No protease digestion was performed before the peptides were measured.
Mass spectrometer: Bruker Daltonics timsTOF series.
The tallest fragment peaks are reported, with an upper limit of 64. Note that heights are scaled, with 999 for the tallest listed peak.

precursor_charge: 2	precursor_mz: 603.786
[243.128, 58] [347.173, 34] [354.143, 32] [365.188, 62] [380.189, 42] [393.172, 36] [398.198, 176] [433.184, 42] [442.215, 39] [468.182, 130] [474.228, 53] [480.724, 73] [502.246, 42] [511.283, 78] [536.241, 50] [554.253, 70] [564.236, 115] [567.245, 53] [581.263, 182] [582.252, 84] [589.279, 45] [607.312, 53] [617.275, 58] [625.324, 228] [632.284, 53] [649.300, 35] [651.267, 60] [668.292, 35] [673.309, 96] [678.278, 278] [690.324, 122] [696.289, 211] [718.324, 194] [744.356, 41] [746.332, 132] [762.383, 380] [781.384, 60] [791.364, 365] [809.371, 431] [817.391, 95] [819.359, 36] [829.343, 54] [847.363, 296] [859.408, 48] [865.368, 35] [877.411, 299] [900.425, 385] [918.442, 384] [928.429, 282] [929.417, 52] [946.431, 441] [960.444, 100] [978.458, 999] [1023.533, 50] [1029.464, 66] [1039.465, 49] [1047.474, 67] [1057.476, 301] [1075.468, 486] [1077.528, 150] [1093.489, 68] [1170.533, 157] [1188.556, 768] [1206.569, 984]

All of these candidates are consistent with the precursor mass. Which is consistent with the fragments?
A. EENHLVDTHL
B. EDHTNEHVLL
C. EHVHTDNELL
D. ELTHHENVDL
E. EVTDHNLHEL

E

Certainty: very strong
Annotated peaks:
* 398.20 = y(3)
* 511.28 = y(4)
* 625.32 = y(5)
* 762.38 = y(6)
* 877.41 = y(7)
* 978.46 = y(8)
* 1077.53 = y(9)
* 582.25 = b(5)
* 696.29 = b(6)
* 809.37 = b(7)
* 946.43 = b(8)
* 1075.47 = b(9)
* 243.13 = y(2)-H2O
* 380.19 = y(3)-H2O
* 607.31 = y(5)-H2O
* 859.41 = y(7)-H2O
* 960.44 = y(8)-H2O
* 480.72 = y(8)-H2O 2+
* 564.24 = b(5)-H2O
* 678.28 = b(6)-H2O
* 791.36 = b(7)-H2O
* 928.43 = b(8)-H2O
* 554.25 = a(5)
* 668.29 = a(6)
* 781.38 = a(7)
* 918.44 = a(8)
* 1047.47 = a(9)
* 1206.57 = parent
* 354.14 = internal TDH
* 365.19 = internal HNL
* 468.18 = internal TDHN
* 502.25 = internal HNLH
* 929.42 = b(8)-H2O isotope